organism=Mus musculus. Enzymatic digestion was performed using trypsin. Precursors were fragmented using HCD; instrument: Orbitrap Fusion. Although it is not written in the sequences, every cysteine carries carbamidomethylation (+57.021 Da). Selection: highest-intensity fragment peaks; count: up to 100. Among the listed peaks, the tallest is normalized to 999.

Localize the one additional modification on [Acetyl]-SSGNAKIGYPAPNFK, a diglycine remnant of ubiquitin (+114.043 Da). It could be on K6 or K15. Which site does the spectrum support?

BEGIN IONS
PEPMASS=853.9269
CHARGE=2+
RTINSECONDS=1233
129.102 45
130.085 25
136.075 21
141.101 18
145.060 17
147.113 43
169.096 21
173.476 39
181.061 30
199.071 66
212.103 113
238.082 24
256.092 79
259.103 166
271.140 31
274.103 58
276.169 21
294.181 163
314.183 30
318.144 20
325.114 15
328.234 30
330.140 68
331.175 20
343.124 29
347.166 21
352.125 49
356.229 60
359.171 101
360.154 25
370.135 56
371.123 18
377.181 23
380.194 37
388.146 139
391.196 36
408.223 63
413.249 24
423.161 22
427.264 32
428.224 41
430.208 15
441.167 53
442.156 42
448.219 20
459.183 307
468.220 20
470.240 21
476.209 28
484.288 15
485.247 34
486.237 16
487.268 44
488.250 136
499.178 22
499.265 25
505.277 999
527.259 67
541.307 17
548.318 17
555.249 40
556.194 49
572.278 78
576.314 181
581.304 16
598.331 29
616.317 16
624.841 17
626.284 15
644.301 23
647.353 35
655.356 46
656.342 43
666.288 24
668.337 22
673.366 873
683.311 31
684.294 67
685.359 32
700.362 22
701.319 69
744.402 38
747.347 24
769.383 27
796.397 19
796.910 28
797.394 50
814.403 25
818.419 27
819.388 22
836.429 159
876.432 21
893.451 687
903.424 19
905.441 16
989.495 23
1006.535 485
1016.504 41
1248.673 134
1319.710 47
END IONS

The assignment to K6 agrees with y4+ at 505.277, y6+ at 673.366 and y8+ at 893.451, while the assignment to K15 does not. Site = K6; peptide = [Acetyl]-SSGNAK[GG]IGYPAPNFK.

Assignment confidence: firm
Matched peaks: 129.10 y1-H2O+ | 130.09 y1-NH3+ | 136.08 Y immonium | 141.10 internal PA-CO | 145.06 internal SG | 147.11 y1+ | 169.10 internal PA | 199.07 b2-H2O+ | 212.10 internal PN | 256.09 b3-H2O+ | 259.10 internal SGN | 274.10 b3+ | 276.17 y2-H2O+ | 294.18 y2+ | 314.18 internal AK[GG] | 318.14 internal GYP | 328.23 internal K[GG]I-CO | 330.14 internal SGNA | 356.23 internal K[GG]I | 359.17 internal PNF | 370.14 b4-H2O+ | 371.12 b4-NH3+ | 380.19 internal PAPN | 388.15 b4+ | 391.20 y3-NH3+ | 408.22 y3+ | 413.25 internal K[GG]IG | 427.26 internal AK[GG]I | 428.22 internal NAK[GG] | 430.21 internal APNF | 441.17 b5-H2O+ | 442.16 b5-NH3+ | 459.18 b5+ | 484.29 internal AK[GG]IG | 485.25 internal GNAK[GG] | 487.27 y4-H2O+ | 488.25 y4-NH3+ | 505.28 y4+ | 527.26 internal PAPNF | 541.31 internal NAK[GG]I | 576.31 y5+ | 624.84 y10++ | 656.34 y6-NH3+ | 673.37 y6+ | 683.31 b6-H2O+ | 684.29 b6-NH3+ | 701.32 b6+ | 796.40 b7-H2O+ | 814.40 b7+ | 836.43 y7+ | 876.43 y8-NH3+ | 893.45 y8+ | 1006.54 y9+ | 1248.67 y10+ | 1319.71 y11+